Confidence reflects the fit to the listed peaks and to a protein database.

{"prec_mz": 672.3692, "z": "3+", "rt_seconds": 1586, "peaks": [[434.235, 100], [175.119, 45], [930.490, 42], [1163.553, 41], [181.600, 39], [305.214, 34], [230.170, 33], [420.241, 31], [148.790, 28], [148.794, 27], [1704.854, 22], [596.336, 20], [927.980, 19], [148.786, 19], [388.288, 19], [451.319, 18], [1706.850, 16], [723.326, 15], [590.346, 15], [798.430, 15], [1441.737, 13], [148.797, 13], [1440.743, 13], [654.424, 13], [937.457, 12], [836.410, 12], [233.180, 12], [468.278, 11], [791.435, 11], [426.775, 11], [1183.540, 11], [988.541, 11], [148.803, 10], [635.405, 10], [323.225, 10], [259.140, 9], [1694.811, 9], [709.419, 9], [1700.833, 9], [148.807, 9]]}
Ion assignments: 175.119 is y1+ | 434.235 is y4+ | 723.326 is y7+ | 836.410 is y8+ | 937.457 is y9+ | 1163.553 is y11+ | 798.430 is y12++ | 420.241 is b1+ | 426.775 is b2++ | 590.346 is b5++ | 791.435 is b9++ | 259.140 is y2-NH3+ | 305.214 is cleaved tag
Likeliest peptide: [TMTpro]-DK[TMTpro]PETLSSDASTR
Chance of being right: 99%
Modified residues: a TMTpro tag on the N-terminus and a TMTpro tag on K2
Elemental formula: C72[13C]14H145N19[15N]4O31
Theoretical neutral mass: 2014.0828 Da
Matched intensity: 43%
Bonds covered: 7 of 12
Taxon: Mus musculus
Cleavage: one end was not made by the enzyme
Stretches of unproven order: P3-E4, S7-D9, A10-T12

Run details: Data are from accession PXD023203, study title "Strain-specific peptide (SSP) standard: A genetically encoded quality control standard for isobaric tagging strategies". Source species: Mus musculus. The sample: material: liver; mixed channels: liver from 8 mouse strains (129S1/SvImJ, A/J, C57BL/6J, CAST/EiJ, NOD/ShiLtJ, NZO/HlLtJ, PWK/PhJ, WSB/EiJ). Peptides were generated by digestion with trypsin. Mass spectrometer Orbitrap Eclipse, fragmentation HCD.